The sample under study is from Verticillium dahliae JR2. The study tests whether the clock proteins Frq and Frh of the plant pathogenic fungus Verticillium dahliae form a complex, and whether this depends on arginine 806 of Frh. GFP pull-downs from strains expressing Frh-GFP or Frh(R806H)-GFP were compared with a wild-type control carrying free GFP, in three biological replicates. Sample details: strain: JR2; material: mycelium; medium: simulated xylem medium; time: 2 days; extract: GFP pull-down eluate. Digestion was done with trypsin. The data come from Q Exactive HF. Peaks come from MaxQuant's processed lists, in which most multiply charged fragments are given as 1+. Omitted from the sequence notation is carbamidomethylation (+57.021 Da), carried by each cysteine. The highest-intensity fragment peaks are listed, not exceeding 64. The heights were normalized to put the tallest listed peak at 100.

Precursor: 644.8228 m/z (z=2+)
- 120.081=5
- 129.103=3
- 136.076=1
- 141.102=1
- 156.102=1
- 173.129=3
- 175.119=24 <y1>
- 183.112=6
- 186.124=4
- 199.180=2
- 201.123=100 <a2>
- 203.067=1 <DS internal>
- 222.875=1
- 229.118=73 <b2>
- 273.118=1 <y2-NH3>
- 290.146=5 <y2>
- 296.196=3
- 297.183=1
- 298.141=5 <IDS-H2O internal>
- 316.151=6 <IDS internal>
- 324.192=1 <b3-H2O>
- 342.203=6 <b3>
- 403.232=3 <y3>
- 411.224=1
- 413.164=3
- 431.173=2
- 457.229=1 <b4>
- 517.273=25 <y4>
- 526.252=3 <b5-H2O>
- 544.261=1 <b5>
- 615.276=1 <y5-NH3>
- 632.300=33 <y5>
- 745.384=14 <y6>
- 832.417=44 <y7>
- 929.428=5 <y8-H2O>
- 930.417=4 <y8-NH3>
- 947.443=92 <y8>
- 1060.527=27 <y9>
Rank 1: DLIDSIDNLDR
Confidence in the match: near certain, 99%
Monoisotopic mass: 1287.6307 Da
Share of listed intensity explained: 93%
Backbone bonds with an ion: 9 of 10
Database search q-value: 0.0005
Protein: GrpE protein homolog (BJF96_g454, A0A2J8EMD9)
Location: 134-144
Protein's organism: Verticillium dahliae
Neutral mass: 1287.631 Da
Order taken from the database: D1-L2